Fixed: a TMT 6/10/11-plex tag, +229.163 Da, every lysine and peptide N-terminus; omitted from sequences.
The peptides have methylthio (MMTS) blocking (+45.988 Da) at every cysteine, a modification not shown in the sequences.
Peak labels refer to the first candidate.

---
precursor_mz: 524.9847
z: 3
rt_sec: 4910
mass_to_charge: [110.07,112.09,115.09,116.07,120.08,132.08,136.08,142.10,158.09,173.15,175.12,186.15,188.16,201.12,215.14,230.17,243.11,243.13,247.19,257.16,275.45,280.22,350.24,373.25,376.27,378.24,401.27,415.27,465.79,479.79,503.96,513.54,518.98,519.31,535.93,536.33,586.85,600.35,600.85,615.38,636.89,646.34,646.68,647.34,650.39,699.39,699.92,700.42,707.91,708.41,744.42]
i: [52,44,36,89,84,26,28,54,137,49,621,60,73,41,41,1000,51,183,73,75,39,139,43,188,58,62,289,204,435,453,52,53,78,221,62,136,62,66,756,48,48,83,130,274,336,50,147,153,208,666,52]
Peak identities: 175.12 (y(1)) | 373.25 (y(3)) | 615.38 (y(5)) | 744.42 (y(6)) | 415.27 (b(3)^2) | 479.79 (b(4)^2) | 536.33 (b(5)^2) | 600.85 (b(6)^2) | 650.39 (b(7)^2) | 699.92 (b(8)^2) | 158.09 (y(1)-NH3) | 257.16 (y(2)-NH3) | 518.98 (prec-H2O^3) | 519.31 (prec-NH3^3) | 215.14 (int(EL-CO)) | 243.11 (int(NQ)) | 243.13 (int(EL)) | 112.09 (immonium R-NH3) | 230.17 (whole tag) | 700.42 (b(8)^2 M+1)
Putative IDs:
1. KNQELEVVR | almost certain
Theoretical neutral mass: 1571.9401 Da; Error: -5.0 ppm; Explained intensity: 59%; Precursor neutral mass: 1571.932 Da

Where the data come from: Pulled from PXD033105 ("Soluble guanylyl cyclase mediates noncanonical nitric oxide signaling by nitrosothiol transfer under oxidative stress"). The study covers Mus musculus and Rattus norvegicus. The digesting enzyme was trypsin. Tandem mass spectra were obtained on Q Exactive HF.